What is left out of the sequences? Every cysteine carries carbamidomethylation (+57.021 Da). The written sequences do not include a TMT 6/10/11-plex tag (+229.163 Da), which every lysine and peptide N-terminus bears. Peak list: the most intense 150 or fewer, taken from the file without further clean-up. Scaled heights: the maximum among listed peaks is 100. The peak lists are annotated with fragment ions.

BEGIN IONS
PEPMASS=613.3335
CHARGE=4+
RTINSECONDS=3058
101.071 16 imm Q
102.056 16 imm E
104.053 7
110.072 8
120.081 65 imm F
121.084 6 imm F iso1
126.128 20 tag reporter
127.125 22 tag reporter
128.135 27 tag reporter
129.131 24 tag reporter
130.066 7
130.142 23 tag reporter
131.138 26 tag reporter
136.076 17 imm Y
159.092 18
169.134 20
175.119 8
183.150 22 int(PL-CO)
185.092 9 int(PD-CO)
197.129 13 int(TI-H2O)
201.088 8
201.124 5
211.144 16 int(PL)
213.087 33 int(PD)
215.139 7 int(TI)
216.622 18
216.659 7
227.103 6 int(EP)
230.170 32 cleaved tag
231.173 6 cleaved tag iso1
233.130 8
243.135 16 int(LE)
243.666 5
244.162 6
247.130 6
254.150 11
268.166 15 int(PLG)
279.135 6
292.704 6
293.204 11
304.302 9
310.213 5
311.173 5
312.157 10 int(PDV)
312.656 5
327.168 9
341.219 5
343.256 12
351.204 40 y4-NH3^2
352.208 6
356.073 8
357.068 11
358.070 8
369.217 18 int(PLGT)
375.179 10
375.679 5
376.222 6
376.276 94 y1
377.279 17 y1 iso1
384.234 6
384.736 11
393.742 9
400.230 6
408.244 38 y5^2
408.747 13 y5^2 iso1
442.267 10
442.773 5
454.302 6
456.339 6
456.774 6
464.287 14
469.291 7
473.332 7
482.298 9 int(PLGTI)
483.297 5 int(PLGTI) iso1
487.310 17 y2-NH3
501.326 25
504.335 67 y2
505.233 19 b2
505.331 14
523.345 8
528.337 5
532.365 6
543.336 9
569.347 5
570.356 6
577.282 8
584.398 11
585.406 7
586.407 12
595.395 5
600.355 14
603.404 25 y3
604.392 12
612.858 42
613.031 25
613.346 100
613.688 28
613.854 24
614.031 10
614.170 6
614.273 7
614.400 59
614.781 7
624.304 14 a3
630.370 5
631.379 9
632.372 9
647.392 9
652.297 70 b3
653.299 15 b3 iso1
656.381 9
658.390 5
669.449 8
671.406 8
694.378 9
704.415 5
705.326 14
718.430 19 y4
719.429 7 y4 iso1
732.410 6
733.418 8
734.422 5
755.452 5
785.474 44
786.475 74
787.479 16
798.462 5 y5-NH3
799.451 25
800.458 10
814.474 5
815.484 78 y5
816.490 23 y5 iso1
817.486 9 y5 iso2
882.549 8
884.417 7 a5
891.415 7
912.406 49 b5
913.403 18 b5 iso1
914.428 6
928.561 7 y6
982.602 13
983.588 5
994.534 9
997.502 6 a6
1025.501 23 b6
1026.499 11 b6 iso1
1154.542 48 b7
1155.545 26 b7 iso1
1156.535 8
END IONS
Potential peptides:
* DCFPYLEPLGTIPDVQK (prob. 99%)
Chemical formula: C107[13C]8H178N22[15N]2O32S
Calculated monoisotopic mass: 2449.2969 Da
Precursor mass error: +3.3 ppm
Backbone bonds with an ion: 11 of 16
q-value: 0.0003
Source protein: Inactive phospholipase C-like protein 1 (Plcl1, Q62688)

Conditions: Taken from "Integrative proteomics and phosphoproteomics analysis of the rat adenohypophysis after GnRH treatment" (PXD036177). The analysed material came from Rattus norvegicus. Recorded for this sample: material: adenohypophysis; multiplexed conditions: negative control and GnRH (gonadorelin) treated. Proteins were cut into peptides with trypsin. Instrument: Q Exactive HF, HCD.